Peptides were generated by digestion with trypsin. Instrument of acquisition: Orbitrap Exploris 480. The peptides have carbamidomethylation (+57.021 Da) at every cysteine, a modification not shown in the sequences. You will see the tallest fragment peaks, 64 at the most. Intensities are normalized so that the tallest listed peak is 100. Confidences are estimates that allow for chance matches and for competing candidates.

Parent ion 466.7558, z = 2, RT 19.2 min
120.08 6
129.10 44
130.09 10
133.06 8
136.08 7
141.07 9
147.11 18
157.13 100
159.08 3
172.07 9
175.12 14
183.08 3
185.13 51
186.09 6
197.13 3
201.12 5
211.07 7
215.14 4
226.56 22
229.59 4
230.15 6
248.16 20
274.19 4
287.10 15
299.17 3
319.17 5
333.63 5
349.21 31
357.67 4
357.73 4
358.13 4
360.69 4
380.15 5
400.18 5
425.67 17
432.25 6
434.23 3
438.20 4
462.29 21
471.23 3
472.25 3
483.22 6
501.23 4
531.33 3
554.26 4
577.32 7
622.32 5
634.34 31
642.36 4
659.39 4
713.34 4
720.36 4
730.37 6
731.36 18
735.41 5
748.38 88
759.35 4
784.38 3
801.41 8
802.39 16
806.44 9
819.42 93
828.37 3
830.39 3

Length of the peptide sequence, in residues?
Its length is 9 residues.

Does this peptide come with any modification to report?
None.

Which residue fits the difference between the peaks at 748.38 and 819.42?
The residue mass of alanine (A) is 71.04, which matches the gap of 71.04.

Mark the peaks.
157.13,a2
819.42,y8
748.38,y7
185.13,b2
129.10,y1-H2O
349.21,y3
634.34,y6
462.29,y4
248.16,y2
147.11,y1
731.36,y7-NH3
802.39,y8-NH3
287.10,int NGD
130.09,y1-NH3
172.07,int NG
801.41,y8-H2O
577.32,y5
230.15,y2-H2O
186.09,int AN
730.37,y7-H2O
400.18,int NGDL
358.13,int ANGD
215.14,int LT
299.17,b3
197.13,int LT-H2O

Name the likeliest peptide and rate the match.
  IANGDLTTK [99%]

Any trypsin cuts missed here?
Count: 0.

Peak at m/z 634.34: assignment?
m/z 634.34 corresponds to y6, i.e. the last 6 residues (GDLTTK), charge 1+.

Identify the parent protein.
Methyl-accepting chemotaxis protein (CBS1_09225, A0ABX5QUQ0), residues 320 to 328.